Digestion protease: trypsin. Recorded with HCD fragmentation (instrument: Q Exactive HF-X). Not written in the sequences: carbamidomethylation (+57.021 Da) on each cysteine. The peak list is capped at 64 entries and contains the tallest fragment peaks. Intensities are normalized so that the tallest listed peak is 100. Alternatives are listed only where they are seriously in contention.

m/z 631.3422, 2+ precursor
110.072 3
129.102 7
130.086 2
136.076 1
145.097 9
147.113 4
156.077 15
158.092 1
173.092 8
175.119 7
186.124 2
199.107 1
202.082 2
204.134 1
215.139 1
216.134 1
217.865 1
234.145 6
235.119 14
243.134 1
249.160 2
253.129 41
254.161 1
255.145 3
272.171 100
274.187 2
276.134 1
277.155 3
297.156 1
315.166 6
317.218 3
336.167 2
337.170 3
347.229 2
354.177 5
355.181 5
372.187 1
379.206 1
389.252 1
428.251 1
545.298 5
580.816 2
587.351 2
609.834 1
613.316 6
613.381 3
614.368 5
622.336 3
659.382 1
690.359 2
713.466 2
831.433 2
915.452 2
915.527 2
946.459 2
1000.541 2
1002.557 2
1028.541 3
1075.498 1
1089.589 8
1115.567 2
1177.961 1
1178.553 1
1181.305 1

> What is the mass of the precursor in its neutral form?
The calculation (m/z − 1.00728) × 2 returns 1260.670 Da.

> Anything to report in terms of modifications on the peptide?
No, there is none to report.

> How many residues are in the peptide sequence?
Peptide length = 12 residues.

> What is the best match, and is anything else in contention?
TASSSDRPILSK
Confidence: 0.99

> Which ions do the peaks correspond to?
129.102 is y1-H2O; 130.086 is y1-NH3; 145.097 is a2; 147.113 is y1; 173.092 is b2; 216.134 is y2-H2O; 234.145 is y2; 347.229 is y3; 545.298 is y10++; 580.816 is y11++; 622.336 is prec-H2O++; 713.466 is y6; 915.452 is b9; 915.527 is y8; 1000.541 is a10; 1002.557 is y9; 1028.541 is b10; 1089.589 is y10; 1115.567 is b11